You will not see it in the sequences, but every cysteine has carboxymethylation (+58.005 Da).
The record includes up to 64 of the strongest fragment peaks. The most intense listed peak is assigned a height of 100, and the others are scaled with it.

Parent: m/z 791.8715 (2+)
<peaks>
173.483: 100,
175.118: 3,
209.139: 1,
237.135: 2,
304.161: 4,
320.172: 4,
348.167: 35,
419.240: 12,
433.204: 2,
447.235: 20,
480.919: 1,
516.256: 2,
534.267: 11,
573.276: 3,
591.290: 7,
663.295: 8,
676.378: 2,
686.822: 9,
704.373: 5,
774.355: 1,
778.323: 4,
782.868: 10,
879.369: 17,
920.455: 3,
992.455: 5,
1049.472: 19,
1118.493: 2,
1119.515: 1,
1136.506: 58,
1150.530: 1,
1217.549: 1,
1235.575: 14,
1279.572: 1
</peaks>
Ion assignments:
- 175.118: y1 +R
- 304.161: y2 +E
- 433.204: y3 +E
- 663.295: y5 +TE
- 778.323: y6 +D
- 879.369: y7 +T
- 992.455: y8 +I
- 1049.472: y9 +G
- 1136.506: y10 +S
- 1235.575: y11 +V
- 686.822: y12²⁺ +H
- 348.167: b3 +[-17.0265]-QVH
- 447.235: b4 +V
- 534.267: b5 +S
- 591.290: b6 +G
- 704.373: b7 +I
- 920.455: b9 +TD
- 1150.530: b11 +TE
- 1279.572: b12 +E
- 1118.493: y10-H2O
- 516.256: b5-H2O
- 573.276: b6-H2O
- 320.172: a3
- 419.240: a4
- 676.378: a7
- 782.868: prec-H2O²⁺
- 209.139: internal VH-CO
- 237.135: internal VH
Top hit: [-17.0265]-QVHVSGITDTEEER (very strong)
Molecular formula: C65H103N19O27
Monoisotopic mass: 1581.7271 Da
Mass error: +0.9 ppm
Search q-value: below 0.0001
Measured neutral mass: 1581.728 Da

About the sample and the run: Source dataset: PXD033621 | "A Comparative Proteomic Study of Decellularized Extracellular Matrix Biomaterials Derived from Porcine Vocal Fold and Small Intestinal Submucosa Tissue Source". Organism(s): Sus scrofa. The sample: material: vocal fold; treatment: decellularized. Digest: trypsin. What were the spectra measured on? Orbitrap Fusion.